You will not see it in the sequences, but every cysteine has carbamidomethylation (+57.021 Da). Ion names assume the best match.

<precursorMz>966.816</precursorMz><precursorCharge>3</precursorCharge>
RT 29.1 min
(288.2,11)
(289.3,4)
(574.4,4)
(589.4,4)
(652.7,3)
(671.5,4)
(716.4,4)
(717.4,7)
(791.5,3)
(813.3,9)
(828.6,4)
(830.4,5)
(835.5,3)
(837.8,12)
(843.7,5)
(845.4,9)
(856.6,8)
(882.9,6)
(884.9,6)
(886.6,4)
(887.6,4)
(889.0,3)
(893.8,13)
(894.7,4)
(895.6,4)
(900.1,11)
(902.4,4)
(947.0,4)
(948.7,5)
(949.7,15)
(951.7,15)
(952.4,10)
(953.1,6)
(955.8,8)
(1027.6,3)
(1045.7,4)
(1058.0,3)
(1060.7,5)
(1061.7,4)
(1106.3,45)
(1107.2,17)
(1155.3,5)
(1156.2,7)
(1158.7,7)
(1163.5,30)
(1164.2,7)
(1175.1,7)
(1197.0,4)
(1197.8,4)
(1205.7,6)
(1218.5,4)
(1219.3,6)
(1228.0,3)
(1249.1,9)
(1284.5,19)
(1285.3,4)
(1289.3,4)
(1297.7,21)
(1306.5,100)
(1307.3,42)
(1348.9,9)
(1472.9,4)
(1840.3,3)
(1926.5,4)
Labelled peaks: 288.2 is y2 | 574.4 is b5 | 589.4 is y5 | 716.4 is y12^2 | 717.4 is y6 | 837.8 is y14^2 | 845.4 is y7 | 856.6 is y22^3 | 893.8 is y23-H2O^3 or y23-NH3^3 | 951.7 is y16^2 | 1027.6 is b18^2 | 1106.3 is y19^2 | 1163.5 is y20^2 | 1249.1 is b22^2 | 1284.5 is y22^2 | 1306.5 is b23^2 | 1348.9 is y23^2
Ranked matches:
1. TTENQNPLVLDKNEEISQQKADDIR [high, 99%]
PTMs: none; Molecular formula: C120H200N36O47; Theoretical neutral mass: 2897.4367 Da; Intensity explained: 49%; Cleavages seen: 12 of 24; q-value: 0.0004; Species: Bacillus subtilis

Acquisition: Origin (species): Bacillus subtilis subsp. subtilis str. 168. Recorded for this sample: strain: 168 trp+; material: cells (intracellular proteins); extract: Arg-C digest; method: LTQ Orbitrap Elite, CID. Fragmentation method: CID. Fragment masses are of low resolution, good to about 0.5 m/z.